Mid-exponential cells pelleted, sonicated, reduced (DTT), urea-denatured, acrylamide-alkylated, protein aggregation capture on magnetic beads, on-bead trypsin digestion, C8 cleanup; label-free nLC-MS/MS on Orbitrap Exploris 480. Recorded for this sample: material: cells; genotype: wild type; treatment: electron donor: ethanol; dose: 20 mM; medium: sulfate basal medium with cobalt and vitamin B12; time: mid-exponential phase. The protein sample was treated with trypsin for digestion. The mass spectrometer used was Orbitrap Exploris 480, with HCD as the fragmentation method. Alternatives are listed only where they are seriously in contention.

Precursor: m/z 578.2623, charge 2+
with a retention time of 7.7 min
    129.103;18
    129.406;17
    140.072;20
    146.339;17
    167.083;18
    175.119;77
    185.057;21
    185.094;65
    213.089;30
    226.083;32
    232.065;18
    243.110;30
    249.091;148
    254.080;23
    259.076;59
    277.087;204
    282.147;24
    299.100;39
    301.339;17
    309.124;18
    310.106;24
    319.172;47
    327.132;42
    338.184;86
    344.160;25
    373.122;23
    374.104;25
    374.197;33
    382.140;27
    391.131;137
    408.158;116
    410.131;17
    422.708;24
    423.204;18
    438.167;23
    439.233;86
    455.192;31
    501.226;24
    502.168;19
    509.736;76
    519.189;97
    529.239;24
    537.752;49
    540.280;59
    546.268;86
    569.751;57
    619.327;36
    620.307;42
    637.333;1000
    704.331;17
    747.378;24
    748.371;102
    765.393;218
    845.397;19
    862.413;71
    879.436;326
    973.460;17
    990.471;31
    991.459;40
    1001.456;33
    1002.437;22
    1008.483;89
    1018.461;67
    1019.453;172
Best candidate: M[Oxidation]ENQPTTYR (very strong)
PTMs: oxidation on M1
Calculated monoisotopic mass: 1154.5026 Da
Error: +6.4 ppm
Matched intensity: 73%
Residues the ladder does not order: none
Fragment assignments: {"y5": 637.333, "y7": 879.436, "y6": 765.393, "b2": 277.087, "a2": 249.091, "b3": 391.131, "y6-NH3": 748.371, "b4": 519.189, "y8": 1008.483, "y2": 338.184, "y3": 439.233, "y1": 175.119, "y7-NH3": 862.413, "b2-H2O": 259.076, "y4": 540.280, "precursor-NH3^2+": 569.751, "y5^2+": 319.172, "y5-NH3": 620.307, "b3-CH4SO": 327.132, "y8-NH3": 991.459, "y5-H2O": 619.327, "y6-H2O^2+": 374.197, "y8-H2O": 990.471, "b4-CH4SO": 455.192, "int(NQ)": 243.110, "b2-CH4SO": 213.089, "b3-NH3": 374.104, "y6-H2O": 747.378, "b3-H2O": 373.122, "b4-NH3": 502.168}